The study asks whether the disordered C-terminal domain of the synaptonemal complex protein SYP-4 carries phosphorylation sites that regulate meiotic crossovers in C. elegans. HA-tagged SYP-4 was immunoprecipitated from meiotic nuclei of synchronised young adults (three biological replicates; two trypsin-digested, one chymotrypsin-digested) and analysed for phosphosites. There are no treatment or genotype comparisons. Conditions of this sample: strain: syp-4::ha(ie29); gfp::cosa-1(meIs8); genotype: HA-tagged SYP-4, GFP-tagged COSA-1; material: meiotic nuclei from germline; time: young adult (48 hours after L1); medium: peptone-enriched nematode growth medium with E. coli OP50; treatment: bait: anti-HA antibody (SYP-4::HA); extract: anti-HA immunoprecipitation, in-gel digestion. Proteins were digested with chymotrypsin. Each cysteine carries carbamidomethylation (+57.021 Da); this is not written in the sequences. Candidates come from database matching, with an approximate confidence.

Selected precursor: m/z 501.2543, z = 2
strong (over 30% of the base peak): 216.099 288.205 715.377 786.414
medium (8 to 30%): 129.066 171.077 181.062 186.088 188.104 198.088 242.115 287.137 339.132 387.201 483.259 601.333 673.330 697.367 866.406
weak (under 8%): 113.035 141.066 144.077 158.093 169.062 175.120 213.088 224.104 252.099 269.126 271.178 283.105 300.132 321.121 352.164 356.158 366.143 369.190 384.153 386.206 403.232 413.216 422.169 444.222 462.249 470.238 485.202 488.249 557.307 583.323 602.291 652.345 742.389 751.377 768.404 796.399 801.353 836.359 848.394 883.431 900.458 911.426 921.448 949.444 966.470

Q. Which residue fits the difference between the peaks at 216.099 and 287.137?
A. The peaks are 71.038 apart, matching alanine (A) with residue mass 71.037.

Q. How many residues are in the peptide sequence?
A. Its length is 9 residues.

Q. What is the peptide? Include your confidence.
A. TNANTPDRL (confidence 0.99)

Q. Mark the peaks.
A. 216.099 b2+; 786.414 y7+; 288.205 y2+; 715.377 y6+; 601.333 y5+; 287.137 b3+; 483.259 y4-NH3+; 188.104 a2+; 697.367 y6-H2O+; 186.088 int. NA; 198.088 b2-H2O+; 384.153 b4-NH3+; 269.126 b3-H2O+; 583.323 y5-H2O+; 403.232 y3+; 158.093 int. NA-CO; 768.404 y7-H2O+; 271.178 y2-NH3+; 369.190 int. PDR; 900.458 y8+; 386.206 y3-NH3+; 485.202 b5-NH3+; 883.431 y8-NH3+; 300.132 int. NAN; 213.088 int. PD; 470.238 int. TPDR

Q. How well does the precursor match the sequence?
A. Theoretical m/z 501.2542; mass error +0.3 ppm.

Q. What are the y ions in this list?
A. y2, y3, y5, y6, y7 and y8.